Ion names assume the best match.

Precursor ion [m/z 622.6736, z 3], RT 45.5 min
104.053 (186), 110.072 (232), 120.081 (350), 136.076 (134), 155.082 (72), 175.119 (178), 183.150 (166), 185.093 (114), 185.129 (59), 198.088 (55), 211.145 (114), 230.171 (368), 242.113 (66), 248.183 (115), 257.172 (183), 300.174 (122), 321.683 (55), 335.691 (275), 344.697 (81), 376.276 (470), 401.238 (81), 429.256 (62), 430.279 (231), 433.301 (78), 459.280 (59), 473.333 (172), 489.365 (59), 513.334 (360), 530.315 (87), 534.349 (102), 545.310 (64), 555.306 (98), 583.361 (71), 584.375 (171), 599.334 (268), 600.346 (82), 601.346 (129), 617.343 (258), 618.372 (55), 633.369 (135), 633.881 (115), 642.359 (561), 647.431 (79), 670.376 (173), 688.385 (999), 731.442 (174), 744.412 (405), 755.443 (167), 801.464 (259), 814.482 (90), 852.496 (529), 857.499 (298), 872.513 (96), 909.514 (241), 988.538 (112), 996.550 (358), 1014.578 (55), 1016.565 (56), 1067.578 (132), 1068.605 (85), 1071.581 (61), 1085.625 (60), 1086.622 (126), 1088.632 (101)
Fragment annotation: {"376.276": "y1", "513.334": "y2", "257.172": "y2^2", "584.375": "y3", "731.442": "y4", "744.412": "b5", "857.499": "b6", "988.538": "b7", "814.482": "y5-64", "1071.581": "b8-64", "601.346": "p-64^3", "104.053": "imm. M", "110.072": "imm. H", "120.081": "imm. F", "230.171": "whole tag"}
Putative peptide: (tmt)-TLNADLMM(ox)FAHK(tmt) (confidence 95%)
PTMs: a TMT 6/10/11-plex tag on the N-terminus, oxidation on M8 and a TMT 6/10/11-plex tag on K12 | Chemical formula: C77[13C]8H138N18[15N]2O22S2 | Calculated monoisotopic mass: 1864.9945 Da | Mass error: +2.4 ppm | Intensity explained: 32% | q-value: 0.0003 | Order taken from the database: T1-D5
Apparently also in the isolation window: (tmt)-ASAASALASGPLPDLAAR, charge 3, m/z 623.35; its peaks: y1 175.119, y4 430.279, b3 459.280, b4 530.315, y5 545.310, y6 642.359, b6 688.385, y7 755.443, y8 852.496, y9 909.514, y10 996.550, b10 1016.565

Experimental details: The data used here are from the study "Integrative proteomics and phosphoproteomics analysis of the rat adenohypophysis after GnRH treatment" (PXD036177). Species sampled: Rattus norvegicus. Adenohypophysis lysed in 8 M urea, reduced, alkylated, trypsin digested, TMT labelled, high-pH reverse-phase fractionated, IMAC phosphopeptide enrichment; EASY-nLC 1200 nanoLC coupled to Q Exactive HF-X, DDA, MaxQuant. For digestion, trypsin was used. The experiment used HCD for fragmentation.